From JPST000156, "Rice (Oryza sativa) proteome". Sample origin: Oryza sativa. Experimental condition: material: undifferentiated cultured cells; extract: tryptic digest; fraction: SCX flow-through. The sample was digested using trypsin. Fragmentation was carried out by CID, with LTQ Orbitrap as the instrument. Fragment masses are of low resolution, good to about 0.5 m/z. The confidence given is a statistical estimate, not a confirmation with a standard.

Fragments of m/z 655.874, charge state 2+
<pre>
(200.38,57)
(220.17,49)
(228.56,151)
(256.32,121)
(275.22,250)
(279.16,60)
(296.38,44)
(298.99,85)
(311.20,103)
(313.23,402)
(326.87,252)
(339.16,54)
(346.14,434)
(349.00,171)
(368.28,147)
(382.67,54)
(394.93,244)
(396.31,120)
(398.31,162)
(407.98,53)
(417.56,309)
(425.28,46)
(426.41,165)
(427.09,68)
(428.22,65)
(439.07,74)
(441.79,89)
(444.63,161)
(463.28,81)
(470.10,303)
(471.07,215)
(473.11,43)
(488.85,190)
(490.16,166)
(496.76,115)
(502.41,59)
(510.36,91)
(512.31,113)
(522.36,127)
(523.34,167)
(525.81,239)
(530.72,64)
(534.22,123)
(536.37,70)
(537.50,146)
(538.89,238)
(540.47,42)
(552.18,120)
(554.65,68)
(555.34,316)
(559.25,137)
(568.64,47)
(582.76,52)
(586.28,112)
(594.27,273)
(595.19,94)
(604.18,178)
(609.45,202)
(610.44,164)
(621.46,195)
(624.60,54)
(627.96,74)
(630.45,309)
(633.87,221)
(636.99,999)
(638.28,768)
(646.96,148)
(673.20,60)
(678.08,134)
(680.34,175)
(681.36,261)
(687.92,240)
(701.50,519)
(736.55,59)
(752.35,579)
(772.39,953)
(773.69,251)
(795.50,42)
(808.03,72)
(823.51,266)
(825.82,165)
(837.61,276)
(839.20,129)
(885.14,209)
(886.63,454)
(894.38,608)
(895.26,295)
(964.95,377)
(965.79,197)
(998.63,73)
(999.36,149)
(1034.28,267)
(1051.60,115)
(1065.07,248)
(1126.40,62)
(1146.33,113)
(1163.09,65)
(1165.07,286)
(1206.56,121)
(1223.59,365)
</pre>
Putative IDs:
#1 PSQLLAAAAAAAQK, very strong
Formula: C57H99N17O18
Theoretical neutral mass: 1309.7354 Da
Backbone bonds with an ion: 10 of 13
Protein: Os01g0721900 protein (P0690B02.26-1, A0A0P0V7J8)
Location: 18-31
Specificity: one end was not made by the enzyme
Order not fixed by the main ion series: P1-Q3, Q13-K14
Assignments: 275.22 y2 | 346.14 y3 | 417.56 y4 | 559.25 y6 | 630.45 y7 | 701.50 y8 | 772.39 y9 | 998.63 y11 | 313.23 b3 | 426.41 b4 | 681.36 b7 | 752.35 b8 | 823.51 b9 | 894.38 b10 | 522.36 b5-NH3 | 398.31 a4 | 795.50 a9 | 646.96 precursor-H2O^2 | 895.26 b10 13C